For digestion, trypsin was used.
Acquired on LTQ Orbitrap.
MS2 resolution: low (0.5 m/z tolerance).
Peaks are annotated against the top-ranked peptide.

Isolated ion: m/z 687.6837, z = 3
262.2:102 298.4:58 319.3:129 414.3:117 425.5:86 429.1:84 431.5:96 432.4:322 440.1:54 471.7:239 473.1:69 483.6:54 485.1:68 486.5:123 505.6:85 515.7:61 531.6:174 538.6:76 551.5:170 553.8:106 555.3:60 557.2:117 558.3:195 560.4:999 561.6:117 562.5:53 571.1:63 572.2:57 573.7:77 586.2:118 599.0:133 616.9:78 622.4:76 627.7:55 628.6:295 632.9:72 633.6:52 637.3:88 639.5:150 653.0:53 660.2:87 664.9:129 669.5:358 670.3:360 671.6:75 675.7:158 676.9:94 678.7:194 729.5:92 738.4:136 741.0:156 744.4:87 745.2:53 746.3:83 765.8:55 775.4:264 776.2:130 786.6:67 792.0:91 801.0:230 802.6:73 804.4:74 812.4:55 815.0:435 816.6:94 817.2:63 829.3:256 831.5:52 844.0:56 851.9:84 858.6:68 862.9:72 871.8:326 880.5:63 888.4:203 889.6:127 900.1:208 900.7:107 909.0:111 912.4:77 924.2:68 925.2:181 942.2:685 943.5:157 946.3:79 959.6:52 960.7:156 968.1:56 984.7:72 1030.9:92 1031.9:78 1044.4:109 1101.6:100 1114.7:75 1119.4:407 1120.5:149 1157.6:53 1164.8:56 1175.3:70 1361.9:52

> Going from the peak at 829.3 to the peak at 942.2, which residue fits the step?
Between the peaks lies a gap of 112.9, matching leucine or isoleucine (L/I), for which the residue mass is 113.1.

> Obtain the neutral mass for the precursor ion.
Neutral mass: 2060.029 Da; formula: (m/z − 1.00728) × 3.

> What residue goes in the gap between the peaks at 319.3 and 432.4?
Delta = 113.1; match: leucine or isoleucine (L/I) (residue mass 113.1).

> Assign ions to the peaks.
y2 +SR 262.2, y3 +G 319.3, y4 +I 432.4, y7 +C(cam)LV 804.4, y10 +PMS 1119.4, y10^2+ 560.4, y11^2+ +I 616.9, y13^2+ +NE 738.4, b4 473.1, b5 +I 586.2, b7 +NE 829.3, b8 +I 942.2, b14^2+ 815.0, b15^2+ +I 871.8, b16^2+ +G 900.7, y13-18^2+ 729.5, b15-18^2+ 862.9, a5 558.3, y10 M+1 1120.5

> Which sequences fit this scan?
- LC(cam)QAINEIPMSC(cam)LVIGSR (secure, 99%)

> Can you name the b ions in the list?
b4, b5, b7, b8, b14, b15 and b16.